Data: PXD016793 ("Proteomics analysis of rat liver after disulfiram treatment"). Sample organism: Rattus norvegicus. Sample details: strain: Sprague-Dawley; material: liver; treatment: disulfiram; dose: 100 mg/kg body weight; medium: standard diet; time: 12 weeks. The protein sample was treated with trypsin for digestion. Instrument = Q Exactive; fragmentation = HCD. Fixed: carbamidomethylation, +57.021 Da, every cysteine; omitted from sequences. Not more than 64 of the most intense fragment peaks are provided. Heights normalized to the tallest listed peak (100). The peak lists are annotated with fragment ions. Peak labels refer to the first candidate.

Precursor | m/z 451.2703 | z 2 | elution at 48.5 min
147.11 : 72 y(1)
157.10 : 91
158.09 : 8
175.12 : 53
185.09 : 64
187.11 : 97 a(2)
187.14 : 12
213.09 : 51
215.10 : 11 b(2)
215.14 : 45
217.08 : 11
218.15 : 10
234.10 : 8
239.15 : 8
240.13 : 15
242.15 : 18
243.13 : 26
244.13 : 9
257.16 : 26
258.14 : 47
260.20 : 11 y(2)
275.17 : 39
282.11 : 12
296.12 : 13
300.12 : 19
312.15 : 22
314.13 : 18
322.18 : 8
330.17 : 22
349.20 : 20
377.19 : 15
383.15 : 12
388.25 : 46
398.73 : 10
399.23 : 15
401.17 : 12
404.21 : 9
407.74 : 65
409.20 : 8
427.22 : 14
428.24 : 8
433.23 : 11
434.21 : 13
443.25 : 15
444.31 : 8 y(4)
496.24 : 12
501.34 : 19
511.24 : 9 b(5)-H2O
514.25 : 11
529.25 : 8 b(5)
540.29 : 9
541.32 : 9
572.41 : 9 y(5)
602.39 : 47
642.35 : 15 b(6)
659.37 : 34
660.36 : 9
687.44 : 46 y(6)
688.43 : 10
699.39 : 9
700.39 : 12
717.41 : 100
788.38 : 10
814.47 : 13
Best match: DVDKALLK - very strong, 99%
PTMs: none; Monoisotopic mass: 900.5280 Da; Error: -2.2 ppm; Explained intensity: 19%; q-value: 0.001; Protein: Hydroxymethylglutaryl-CoA synthase, mitochondrial (Hmgcs2, P22791); Neutral mass: 900.526 Da